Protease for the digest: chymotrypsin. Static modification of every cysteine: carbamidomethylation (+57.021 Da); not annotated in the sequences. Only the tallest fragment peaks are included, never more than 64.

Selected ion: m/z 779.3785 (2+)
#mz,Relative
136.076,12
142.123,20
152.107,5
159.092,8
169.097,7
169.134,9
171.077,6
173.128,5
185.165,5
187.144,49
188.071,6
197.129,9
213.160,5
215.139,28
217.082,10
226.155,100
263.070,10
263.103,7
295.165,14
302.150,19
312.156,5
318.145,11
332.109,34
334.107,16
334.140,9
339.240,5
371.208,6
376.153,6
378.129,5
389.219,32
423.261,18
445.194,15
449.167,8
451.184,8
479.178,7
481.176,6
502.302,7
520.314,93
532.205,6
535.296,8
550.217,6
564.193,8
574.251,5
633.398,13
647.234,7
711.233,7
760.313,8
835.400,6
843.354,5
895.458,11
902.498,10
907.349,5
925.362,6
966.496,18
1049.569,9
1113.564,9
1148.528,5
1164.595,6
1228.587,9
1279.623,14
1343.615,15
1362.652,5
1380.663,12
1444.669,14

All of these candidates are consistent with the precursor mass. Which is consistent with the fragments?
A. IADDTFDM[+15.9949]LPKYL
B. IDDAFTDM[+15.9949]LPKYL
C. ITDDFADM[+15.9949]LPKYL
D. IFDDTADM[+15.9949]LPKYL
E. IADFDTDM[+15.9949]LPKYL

Answer: C
b and y ions that find a matching peak: 7 for A, 7 for B, 13 for C, 8 for D and 7 for E.

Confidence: very high
What each peak is: 295.165: y2 | 423.261: y3 | 520.314: y4 | 633.398: y5 | 895.458: y7 | 966.496: y8 | 1113.564: y9 | 1228.587: y10 | 1343.615: y11 | 1444.669: y12 | 215.139: b2 | 445.194: b4 | 925.362: b8 | 502.302: y4-18 | 902.498: y8-64 | 1049.569: y9-64 | 1164.595: y10-64 | 1279.623: y11-64 | 1380.663: y12-64 | 197.129: b2-18 | 312.156: b3-18 | 574.251: b5-18 | 760.313: b7-18 | 907.349: b8-18 | 1362.652: b12-64 | 187.144: a2 | 217.082: internal TD | 226.155: internal PK | 263.070: internal DM[+15.9949] | 263.103: internal DF | 332.109: internal TDD | 334.107: internal ADM[+15.9949] | 334.140: internal DFA | 339.240: internal LPK | 376.153: internal DM[+15.9949]L | 378.129: internal DDF | 389.219: internal PKY | 449.167: internal DDFA | 479.178: internal TDDF | 481.176: internal FADM[+15.9949] | 136.076: Imm-Y